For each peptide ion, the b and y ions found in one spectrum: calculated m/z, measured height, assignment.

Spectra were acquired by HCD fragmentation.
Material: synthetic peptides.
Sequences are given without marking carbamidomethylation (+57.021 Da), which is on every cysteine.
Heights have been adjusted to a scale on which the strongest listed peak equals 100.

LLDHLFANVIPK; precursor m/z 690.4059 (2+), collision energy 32
147.113	10 y1
227.175	1 b2
244.166	100 y2
357.250	5 y3
462.751	3 b8^2+
479.261	10 b4
512.285	2 b9^2+
519.808	4 y9^2+
577.322	4 y10^2+
592.345	14 b5
633.864	1 y11^2+
641.398	3 y6
739.414	8 b6
788.466	8 y7
810.451	8 b7
901.551	6 y8
924.494	26 b8
1023.562	36 b9
1038.609	2 y9
1136.646	14 b10
1153.636	2 y10

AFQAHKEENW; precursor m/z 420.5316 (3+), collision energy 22
205.097	23 y1
219.113	20 b2
319.140	3 y2
347.171	5 b3
406.706	1 b7^2+
421.693	5 y6^2+
457.212	12 y7^2+
471.227	7 b8^2+
521.241	58 y8^2+
528.249	35 b9^2+
555.267	1 b5
594.775	100 y9^2+
705.320	3 y5
842.379	5 y6
913.416	5 y7
941.448	1 b8

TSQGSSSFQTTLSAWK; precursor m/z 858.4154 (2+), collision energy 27
147.113	24 y1
189.087	15 b2
317.146	9 b3
333.192	44 y2
374.167	24 b4
404.229	32 y3
461.199	12 b5
491.261	74 y4
548.231	3 b6
604.345	24 y5
700.346	3 y13^2+
705.393	32 y6
764.376	59 y14^2+
782.332	3 b8
806.441	56 y7
807.892	15 y15^2+
910.390	6 b9
934.499	53 y8
1081.568	56 y9
1168.600	65 y10
1255.632	71 y11
1342.664	41 y12
1383.639	3 b14
1399.685	100 y13
1527.744	6 y14

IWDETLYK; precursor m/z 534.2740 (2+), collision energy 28
147.113	14 y1
300.171	19 b2
310.176	11 y2
415.198	1 b3
423.260	3 y3
477.732	4 y7^2+
524.308	9 y4
645.288	3 b5
653.350	10 y5
768.377	100 y6
954.457	84 y7

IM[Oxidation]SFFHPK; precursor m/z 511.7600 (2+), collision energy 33
147.113	24 y1
244.166	79 y2
261.127	17 b2
348.159	7 b3
381.224	25 y3
455.218	12 y7^2+
528.293	15 y4
675.361	16 y5
762.393	100 y6
779.354	5 b6
909.429	36 y7

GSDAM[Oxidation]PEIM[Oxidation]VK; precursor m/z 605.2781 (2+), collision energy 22
147.113	3 y1
246.181	2 y2
260.088	6 b3
331.125	12 b4
393.217	6 y3
440.219	8 y7^2+
475.738	5 y8^2+
478.160	45 b5
506.301	2 y4
533.251	4 y9^2+
576.767	1 y10^2+
635.343	1 y5
732.396	100 y6
817.340	2 b8
879.431	15 y7
950.469	3 y8
1063.443	2 b10

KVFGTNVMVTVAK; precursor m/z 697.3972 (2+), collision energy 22
147.113	13 y1
218.150	23 y2
228.171	22 b2
375.239	6 b3
418.266	14 y4
539.292	5 b10^2+
583.816	4 y11^2+
633.350	13 y12^2+
648.375	6 y6
746.420	5 b7
861.486	6 y8
962.534	5 y9
976.528	14 b9
1019.555	30 y10
1077.576	5 b10
1166.624	100 y11
1176.645	15 b11
1247.682	6 b12
1265.692	37 y12